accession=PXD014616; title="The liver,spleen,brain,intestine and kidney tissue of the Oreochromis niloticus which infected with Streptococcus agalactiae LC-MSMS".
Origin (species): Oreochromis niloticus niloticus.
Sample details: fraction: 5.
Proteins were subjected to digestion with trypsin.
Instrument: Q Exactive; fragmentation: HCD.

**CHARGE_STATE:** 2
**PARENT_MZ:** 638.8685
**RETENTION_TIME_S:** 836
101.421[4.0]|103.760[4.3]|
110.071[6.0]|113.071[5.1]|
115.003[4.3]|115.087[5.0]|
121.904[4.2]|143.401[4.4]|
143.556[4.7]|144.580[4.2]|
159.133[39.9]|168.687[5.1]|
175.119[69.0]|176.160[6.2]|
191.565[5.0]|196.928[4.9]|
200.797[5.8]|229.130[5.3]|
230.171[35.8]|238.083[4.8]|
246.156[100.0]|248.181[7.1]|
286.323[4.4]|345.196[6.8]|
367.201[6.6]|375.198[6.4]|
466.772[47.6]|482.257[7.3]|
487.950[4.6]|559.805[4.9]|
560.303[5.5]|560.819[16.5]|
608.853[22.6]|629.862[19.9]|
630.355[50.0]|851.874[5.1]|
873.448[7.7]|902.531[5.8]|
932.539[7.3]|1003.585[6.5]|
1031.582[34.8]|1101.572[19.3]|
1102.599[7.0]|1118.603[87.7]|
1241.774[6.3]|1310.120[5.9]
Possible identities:
* (tmt)-DK(tmt)AEEAR [75%]
* another sequence or form [25%]
Observed mass: 1275.722 Da
Fragment annotation:
y2+: 246.16
y1+: 175.12
precursor-NH3++: 630.36
y6++: 466.77
intact tag: 230.17
b5+: 1031.58
precursor-H2O++: 629.86
y6+: 932.54
b1+: 345.20
a5+: 1003.59
y3+: 375.20
b4+: 902.53
y2-NH3+: 229.13